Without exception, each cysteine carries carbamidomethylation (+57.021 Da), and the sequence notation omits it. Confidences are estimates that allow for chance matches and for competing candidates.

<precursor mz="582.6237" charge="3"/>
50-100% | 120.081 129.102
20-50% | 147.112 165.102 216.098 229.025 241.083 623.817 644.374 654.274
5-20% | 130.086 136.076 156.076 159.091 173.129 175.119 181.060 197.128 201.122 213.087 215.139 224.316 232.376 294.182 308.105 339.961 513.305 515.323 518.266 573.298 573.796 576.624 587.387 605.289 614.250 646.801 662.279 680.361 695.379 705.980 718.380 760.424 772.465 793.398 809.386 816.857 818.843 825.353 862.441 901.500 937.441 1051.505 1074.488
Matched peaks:
m/z 175.119: y1 +R
m/z 515.323: y4 +IIN
m/z 644.374: y5 +E
m/z 772.465: y6 +K
m/z 901.500: y7 +E
m/z 573.298: y9(2+) +DE
m/z 623.817: y10(2+) +T
m/z 680.361: y11(2+) +L
m/z 809.386: y13(2+) +EE
m/z 241.083: b2-17
m/z 576.624: parent-18(3+)
m/z 573.796: y9(2+) 13C
Suggested sequence: QEELTDEEKEIINR
Certainty: confident
Lower-ranked matches: nothing close
Precursor error: +0.8 ppm
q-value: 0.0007
Source protein: Rabphilin-3A (RPH3A, Q9Y2J0)
Organism: Homo sapiens

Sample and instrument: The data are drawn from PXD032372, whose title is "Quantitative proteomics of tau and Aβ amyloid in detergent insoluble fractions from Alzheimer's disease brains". Sample species: Homo sapiens. Proteolytic enzyme: trypsin. Acquired on Orbitrap Eclipse with HCD.